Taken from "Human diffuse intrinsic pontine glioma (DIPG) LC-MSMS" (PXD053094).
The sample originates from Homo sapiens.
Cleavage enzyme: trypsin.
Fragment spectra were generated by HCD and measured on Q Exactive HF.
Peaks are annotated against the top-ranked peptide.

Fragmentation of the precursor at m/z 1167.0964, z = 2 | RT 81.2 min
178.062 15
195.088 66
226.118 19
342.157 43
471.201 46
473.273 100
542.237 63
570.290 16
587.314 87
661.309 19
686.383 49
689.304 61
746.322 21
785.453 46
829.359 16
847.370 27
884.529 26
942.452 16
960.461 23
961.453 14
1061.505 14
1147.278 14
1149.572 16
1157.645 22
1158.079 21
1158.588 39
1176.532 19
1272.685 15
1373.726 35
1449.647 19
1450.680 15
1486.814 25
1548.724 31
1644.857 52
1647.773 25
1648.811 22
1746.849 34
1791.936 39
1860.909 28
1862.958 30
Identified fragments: 473.273 (y4), 587.314 (y5 +N), 686.383 (y6 +V), 785.453 (y7 +V), 884.529 (y8 +V), 1157.645 (y10 +C[+71.0371]V), 1272.685 (y11 +D), 1373.726 (y12 +T), 1486.814 (y13 +L), 1644.857 (y15 +GT), 1791.936 (y16 +F), 1862.958 (y17 +A), 195.088 (b2 +GH), 342.157 (b3 +F), 471.201 (b4 +E), 542.237 (b5 +A), 689.304 (b6 +F), 746.322 (b7 +G), 847.370 (b8 +T), 960.461 (b9 +L), 1061.505 (b10 +T), 1176.532 (b11 +D), 1449.647 (b13 +C[+71.0371]V), 1548.724 (b14 +V), 1647.773 (b15 +V), 1746.849 (b16 +V), 1860.909 (b17 +N), 570.290 (y5-NH3), 829.359 (b8-H2O), 942.452 (b9-H2O), 661.309 (a6), 1158.079 (precursor-H2O 2+), 1158.588 (precursor-NH3 2+), 226.118 (internal PQ)
Top candidate: GHFEAFGTLTDC[+71.0371]VVVVNPQTK
Posterior probability: 0.40